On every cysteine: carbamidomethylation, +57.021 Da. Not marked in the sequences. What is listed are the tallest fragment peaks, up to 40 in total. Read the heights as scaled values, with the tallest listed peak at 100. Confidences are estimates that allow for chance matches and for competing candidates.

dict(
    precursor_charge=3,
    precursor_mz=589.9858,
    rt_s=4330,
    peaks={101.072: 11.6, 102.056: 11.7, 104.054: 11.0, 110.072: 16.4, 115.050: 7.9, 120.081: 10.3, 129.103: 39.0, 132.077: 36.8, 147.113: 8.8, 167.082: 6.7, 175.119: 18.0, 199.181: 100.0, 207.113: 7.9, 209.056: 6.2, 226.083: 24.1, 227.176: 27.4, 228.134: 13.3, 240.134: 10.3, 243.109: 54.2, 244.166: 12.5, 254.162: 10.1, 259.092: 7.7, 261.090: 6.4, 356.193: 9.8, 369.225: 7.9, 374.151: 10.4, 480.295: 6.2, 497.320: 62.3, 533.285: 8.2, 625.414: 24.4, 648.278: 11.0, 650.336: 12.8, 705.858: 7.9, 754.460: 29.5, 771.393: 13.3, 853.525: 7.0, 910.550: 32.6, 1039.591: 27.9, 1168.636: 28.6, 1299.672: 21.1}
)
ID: ILNQMEEGVEKPRPK, very high
Molecular formula: C76H130N22O24S | Monoisotopic mass: 1766.9349 Da | Precursor error: +0.4 ppm | Explained intensity: 79% | Bond coverage: 11 of 14 | Protein's organism: Bordetella bronchiseptica | Order not fixed by the main ion series: N3-Q4, P12-R13
Annotation:
- y_1, 147.113
- y_2, 244.166
- y_4, 497.320
- y_5, 625.414
- y_6, 754.460
- y_7, 853.525
- y_8, 910.550
- y_9, 1039.591
- y_10, 1168.636
- y_11, 1299.672
- y_11^2+, 650.336
- y_13^2+, 771.393
- b_2, 227.176
- y_1-H2O, 129.103
- y_4-NH3, 480.295
- y_6-NH3^2+, 369.225
- y_12-NH3^2+, 705.858
- a_2, 199.181
- int(LN), 228.134
- int(NQ), 243.109
- int(PR), 254.162
- int(EE), 259.092
- int(ME), 261.090
- int(LNQ), 356.193
- int(NQM), 374.151
- imm Q, 101.072
- imm E, 102.056
- imm M, 104.054

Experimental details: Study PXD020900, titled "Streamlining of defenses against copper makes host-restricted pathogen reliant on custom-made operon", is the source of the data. The sample is from Bordetella bronchiseptica. The digestion used trypsin. Acquisition instrument: Q Exactive.